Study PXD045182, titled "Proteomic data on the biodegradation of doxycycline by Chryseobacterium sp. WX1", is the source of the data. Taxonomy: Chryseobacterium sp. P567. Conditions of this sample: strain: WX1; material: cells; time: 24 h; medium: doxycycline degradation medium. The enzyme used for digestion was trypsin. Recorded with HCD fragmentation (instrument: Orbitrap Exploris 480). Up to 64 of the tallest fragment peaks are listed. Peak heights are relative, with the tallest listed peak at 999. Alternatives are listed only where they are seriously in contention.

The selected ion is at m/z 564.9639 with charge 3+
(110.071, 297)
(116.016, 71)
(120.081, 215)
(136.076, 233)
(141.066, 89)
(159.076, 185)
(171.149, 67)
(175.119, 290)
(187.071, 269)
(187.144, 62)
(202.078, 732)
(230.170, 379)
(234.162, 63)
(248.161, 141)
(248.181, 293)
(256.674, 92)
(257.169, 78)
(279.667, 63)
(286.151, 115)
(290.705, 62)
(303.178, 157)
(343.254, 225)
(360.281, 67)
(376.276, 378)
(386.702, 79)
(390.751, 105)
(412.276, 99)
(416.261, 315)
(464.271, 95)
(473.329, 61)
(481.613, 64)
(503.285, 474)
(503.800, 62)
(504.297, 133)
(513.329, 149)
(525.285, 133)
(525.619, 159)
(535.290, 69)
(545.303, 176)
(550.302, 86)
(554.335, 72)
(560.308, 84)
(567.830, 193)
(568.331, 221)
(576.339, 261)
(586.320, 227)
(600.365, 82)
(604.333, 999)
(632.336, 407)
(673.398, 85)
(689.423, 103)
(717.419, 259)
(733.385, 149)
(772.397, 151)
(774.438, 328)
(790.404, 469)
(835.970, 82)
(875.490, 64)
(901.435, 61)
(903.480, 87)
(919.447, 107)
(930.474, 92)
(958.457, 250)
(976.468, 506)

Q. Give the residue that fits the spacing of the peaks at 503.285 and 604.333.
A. The match is threonine (T): gap 101.048, residue mass 101.048.

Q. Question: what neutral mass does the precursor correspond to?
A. In daltons, 1691.870, from (m/z − 1.00728) × 3.

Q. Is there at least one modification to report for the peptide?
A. Yes. On the peptide: a TMT 6/10/11-plex tag on the N-terminus and carbamidomethylation on C2.

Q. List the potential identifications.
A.
- [TMT6plex]-LC[Carbamidomethyl]TIGEGTSEIQR (confidence 99%)

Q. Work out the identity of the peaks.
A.
mz,ion
141.066,int GT-H2O
159.076,int GT
175.119,y1
187.071,int GE
230.170,whole tag
286.151,y2-NH3
303.178,y2
343.254,b1
386.702,y7-H2O++
416.261,y3
503.285,b2
545.303,y4
576.339,a3
586.320,b3-H2O
604.333,b3
632.336,y5
689.423,a4
717.419,b4
733.385,y6
772.397,y7-H2O
774.438,b5
790.404,y7
875.490,a6
901.435,y8-H2O
903.480,b6
919.447,y8
958.457,y9-H2O
976.468,y9

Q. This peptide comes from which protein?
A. Cyclohexane-1-carbonyl-CoA dehydrogenase (EG352_02810, A0A3G5Z578, Chryseobacterium indologenes), residues 358 to 370 (shared; other genes: 3).

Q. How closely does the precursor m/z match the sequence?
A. By calculation the m/z is 564.9645, which means an error of -1.0 ppm.

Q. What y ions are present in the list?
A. y1, y2, y3, y4, y5, y6, y7, y8 and y9.

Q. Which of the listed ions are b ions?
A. b1, b2, b3, b4, b5 and b6.